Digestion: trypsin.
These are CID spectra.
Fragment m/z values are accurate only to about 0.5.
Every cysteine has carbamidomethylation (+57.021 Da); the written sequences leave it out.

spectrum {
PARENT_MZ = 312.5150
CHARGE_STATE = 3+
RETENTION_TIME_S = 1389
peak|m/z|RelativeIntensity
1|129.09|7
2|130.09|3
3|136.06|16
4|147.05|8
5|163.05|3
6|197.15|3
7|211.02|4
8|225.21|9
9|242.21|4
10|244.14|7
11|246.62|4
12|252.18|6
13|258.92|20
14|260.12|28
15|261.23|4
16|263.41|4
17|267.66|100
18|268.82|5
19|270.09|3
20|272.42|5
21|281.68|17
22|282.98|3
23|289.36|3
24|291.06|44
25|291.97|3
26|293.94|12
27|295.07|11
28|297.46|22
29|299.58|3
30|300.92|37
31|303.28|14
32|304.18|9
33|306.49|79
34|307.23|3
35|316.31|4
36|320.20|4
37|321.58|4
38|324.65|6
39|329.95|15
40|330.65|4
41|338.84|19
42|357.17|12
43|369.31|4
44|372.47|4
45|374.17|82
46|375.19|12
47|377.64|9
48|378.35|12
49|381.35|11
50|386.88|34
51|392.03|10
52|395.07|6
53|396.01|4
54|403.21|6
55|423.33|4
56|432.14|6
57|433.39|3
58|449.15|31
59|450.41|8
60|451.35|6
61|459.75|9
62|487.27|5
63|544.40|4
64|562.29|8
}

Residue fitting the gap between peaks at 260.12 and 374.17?
A residue mass of 114.04, that of asparagine (N), matches the observed gap of 114.05.

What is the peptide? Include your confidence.
YRELNLK
Probability: 99%

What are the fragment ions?
136.06: imm Y, 147.05: y1, 225.21: b3²⁺, 260.12: y2, 281.68: b4²⁺, 306.49: precursor-H2O³⁺, 320.20: b2, 338.84: b5²⁺, 357.17: y3-NH3, 374.17: y3, 375.19: y3 M+1, 386.88: y6²⁺, 449.15: b3, 487.27: y4, 562.29: b4

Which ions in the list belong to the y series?
y1, y2, y3, y4 and y6.

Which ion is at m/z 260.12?
The m/z 260.12 peak is y2, meaning the last 2 residues (LK), charge 1+.